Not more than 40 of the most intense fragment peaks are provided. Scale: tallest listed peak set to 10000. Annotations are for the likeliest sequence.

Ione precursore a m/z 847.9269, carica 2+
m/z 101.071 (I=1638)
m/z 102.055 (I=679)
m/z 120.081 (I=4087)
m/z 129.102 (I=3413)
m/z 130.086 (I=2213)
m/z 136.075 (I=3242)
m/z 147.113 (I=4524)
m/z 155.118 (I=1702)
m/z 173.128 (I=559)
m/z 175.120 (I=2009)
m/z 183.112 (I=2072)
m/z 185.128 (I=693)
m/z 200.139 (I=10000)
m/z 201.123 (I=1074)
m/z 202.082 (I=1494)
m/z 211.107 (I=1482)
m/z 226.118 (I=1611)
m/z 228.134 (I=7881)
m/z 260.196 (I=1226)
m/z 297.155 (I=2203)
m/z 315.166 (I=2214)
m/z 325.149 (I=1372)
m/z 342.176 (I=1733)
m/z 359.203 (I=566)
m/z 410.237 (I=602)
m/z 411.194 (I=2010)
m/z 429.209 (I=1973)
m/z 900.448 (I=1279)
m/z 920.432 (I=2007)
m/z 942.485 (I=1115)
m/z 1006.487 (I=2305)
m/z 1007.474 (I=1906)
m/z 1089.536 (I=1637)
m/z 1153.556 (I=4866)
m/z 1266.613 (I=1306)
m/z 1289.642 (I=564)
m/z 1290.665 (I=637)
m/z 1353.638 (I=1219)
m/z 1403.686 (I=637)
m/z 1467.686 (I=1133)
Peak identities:
mz,ion
147.113,y1 +K
260.196,y2 +I
1006.487,y8
1153.556,y9 +F
228.134,b2 +NL
342.176,b3 +N
429.209,b4 +S
129.102,y1-18
130.086,y1-17
942.485,y8-64
211.107,b2-17
325.149,b3-17
411.194,b4-18
200.139,a2
173.128,int(SL-28)
183.112,int(SL-18)
201.123,int(SL)
202.082,int(NS)
297.155,int(LNS-18)
315.166,int(LNS)
102.055,imm E
120.081,imm F
Sequence: NLNSLFNNM[Oxidation]EELIK
Confidence: 0.99
Could also be: none found
PTMs: oxidation on M9
Chemical formula: C73H119N19O25S
Mass error: +2.8 ppm
Backbone bonds with an ion: 7 of 13
Protein match: Kinesin-like protein KIF11 (KIF11, P52732)
Protein's organism: Homo sapiens
Stretches of unproven order: N1-L2, N7-L12

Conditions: Sample source (organism): Homo sapiens. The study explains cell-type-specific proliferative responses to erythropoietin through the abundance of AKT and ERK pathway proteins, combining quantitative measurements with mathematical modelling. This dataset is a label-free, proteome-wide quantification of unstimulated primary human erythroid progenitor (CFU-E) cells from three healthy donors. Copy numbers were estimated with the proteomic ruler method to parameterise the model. Sample conditions: strain: primary erythroid progenitor (CFU-E) cells; material: whole cell lysate; clinical group: healthy donor; treatment: unstimulated, growth factor deprived; method: label-free LC-MS/MS, Q Exactive. The peptides result from digestion with trypsin. Tandem mass spectra were obtained by HCD.